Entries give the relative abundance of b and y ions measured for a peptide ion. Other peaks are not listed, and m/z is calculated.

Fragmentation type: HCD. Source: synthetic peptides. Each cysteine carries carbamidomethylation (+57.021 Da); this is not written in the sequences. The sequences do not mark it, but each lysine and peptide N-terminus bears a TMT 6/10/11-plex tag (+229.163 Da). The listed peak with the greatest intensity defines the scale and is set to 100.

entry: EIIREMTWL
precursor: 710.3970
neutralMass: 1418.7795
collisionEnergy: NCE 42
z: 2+
peak_mz|intensity|ion
132.102|9.00|y_1
318.181|18.99|y_2
359.213|91.02|b_1
371.245|33.01|b_4++
435.766|21.00|b_5++
472.297|100.00|b_2
501.286|11.00|b_6++
551.810|18.99|b_7++
585.381|58.98|b_3
644.850|13.00|b_8++
835.413|8.00|y_6
948.497|22.00|y_7
1061.581|27.00|y_8
1102.613|6.00|b_7

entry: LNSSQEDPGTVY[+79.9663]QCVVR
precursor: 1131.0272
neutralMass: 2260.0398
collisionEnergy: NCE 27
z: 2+
peak_mz|intensity|ion
175.119|9.00|y_1
274.187|2.00|y_2
343.254|7.00|b_1
457.297|4.00|b_2
533.286|2.00|y_4
544.329|3.00|b_3
631.361|3.00|b_4
759.420|4.00|b_5
888.462|7.00|b_6
904.375|4.00|y_6
1003.489|100.00|b_7
1104.491|2.00|y_8
1258.565|73.00|y_10
1357.680|3.00|b_11
1373.592|3.00|y_11

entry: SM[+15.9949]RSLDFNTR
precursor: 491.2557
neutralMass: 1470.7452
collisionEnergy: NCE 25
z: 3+
peak_mz|intensity|ion
175.119|15.00|y_1
276.167|3.00|y_2
310.673|17.00|b_3++
317.202|2.00|b_1
354.189|6.00|b_4++
390.210|6.00|y_3
410.731|3.00|b_5++
468.245|100.00|b_6++
504.765|4.00|y_8++
537.278|77.00|y_4
541.779|5.00|b_7++
598.800|14.00|b_8++
649.324|16.00|b_9++
652.305|24.00|y_5
765.389|10.00|y_6
852.421|15.00|y_7

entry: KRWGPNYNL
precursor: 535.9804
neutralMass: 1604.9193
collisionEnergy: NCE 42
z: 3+
peak_mz|intensity|ion
132.102|16.00|y_1
246.145|5.00|y_2
294.218|1.00|b_1++
372.268|11.00|b_2++
465.308|4.00|b_3++
493.819|8.00|b_4++
542.345|10.00|b_5++
599.366|100.00|b_6++
680.898|8.00|b_7++
737.920|12.00|b_8++

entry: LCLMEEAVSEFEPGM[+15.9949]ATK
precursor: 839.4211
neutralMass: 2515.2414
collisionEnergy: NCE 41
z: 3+
peak_mz|intensity|ion
343.254|13.49|b_1
348.202|2.25|y_4++
376.276|49.44|y_1
425.239|13.49|y_6++
477.323|47.19|y_2
503.285|29.22|b_2
548.361|48.32|y_3
616.369|69.68|b_3
695.396|6.74|y_4
747.409|75.29|b_4
752.417|14.61|y_5
849.470|33.72|y_6
876.452|80.91|b_5
978.513|7.87|y_7
1005.495|100.00|b_6
1007.489|8.99|y_16++
1076.532|82.03|b_7
1175.600|17.98|b_8
1262.632|5.62|b_9
1391.675|6.74|b_10

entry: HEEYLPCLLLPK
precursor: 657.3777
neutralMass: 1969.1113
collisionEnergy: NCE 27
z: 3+
peak_mz|intensity|ion
237.168|8.00|y_2++
293.710|2.00|y_3++
376.276|4.00|y_1
394.692|6.00|b_4++
451.234|6.00|b_5++
473.328|100.00|y_2
499.761|3.00|b_6++
535.336|8.00|y_7++
579.776|30.00|b_7++
586.413|17.00|y_3
625.314|2.00|b_3
636.318|28.00|b_8++
692.860|10.00|b_9++
699.497|8.00|y_4
788.378|5.00|b_4
812.581|2.00|y_5
901.462|26.00|b_5
1069.664|1.00|y_7
1158.545|1.00|b_7
1271.629|1.00|b_8

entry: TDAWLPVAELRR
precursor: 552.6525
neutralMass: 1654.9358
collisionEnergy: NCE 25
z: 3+
peak_mz|intensity|ion
175.119|33.33|y_1
222.656|33.33|y_3++
420.756|100.00|y_7++
446.245|33.33|b_2
517.282|16.66|b_3
605.856|50.00|y_10++
644.384|16.66|y_5
703.361|66.65|b_4
741.419|66.65|b_11++
816.445|66.65|b_5
840.505|50.00|y_7

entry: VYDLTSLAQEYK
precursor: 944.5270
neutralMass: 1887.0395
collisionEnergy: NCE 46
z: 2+
peak_mz|intensity|ion
329.239|54.00|b_1
376.276|23.00|y_1
492.302|17.00|b_2
539.339|17.00|y_2
607.329|100.00|b_3
668.382|6.00|y_3
720.413|16.00|b_4
796.440|3.00|y_4
821.461|11.00|b_5
867.477|3.00|y_5
908.493|9.00|b_6
1021.577|2.00|b_7
1092.614|1.00|b_8

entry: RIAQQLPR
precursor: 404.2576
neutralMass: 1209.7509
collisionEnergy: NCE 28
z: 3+
peak_mz|intensity|ion
136.589|2.00|y_2++
175.119|30.00|y_1
193.132|2.00|y_3++
193.639|17.00|b_1++
250.181|3.00|b_2++
257.161|2.00|y_4++
272.172|43.99|y_2
285.700|10.00|b_3++
321.190|2.00|y_5++
349.729|20.00|b_4++
385.256|37.01|y_3
386.271|8.00|b_1
413.758|85.99|b_5++
470.301|100.00|b_6++
513.314|36.01|y_4
518.827|9.00|b_7++
570.393|6.00|b_3
641.373|10.00|y_5
712.410|7.00|y_6
825.494|2.00|y_7
826.510|4.00|b_5

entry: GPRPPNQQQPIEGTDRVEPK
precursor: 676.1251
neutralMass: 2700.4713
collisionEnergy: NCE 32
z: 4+
peak_mz|intensity|ion
429.274|100.00|y_5++
473.328|100.00|y_2
565.822|100.00|y_8++
616.839|66.65|b_9++
665.365|66.65|b_10++
735.412|66.65|y_11++
743.724|33.33|b_18+++
786.428|33.33|b_12++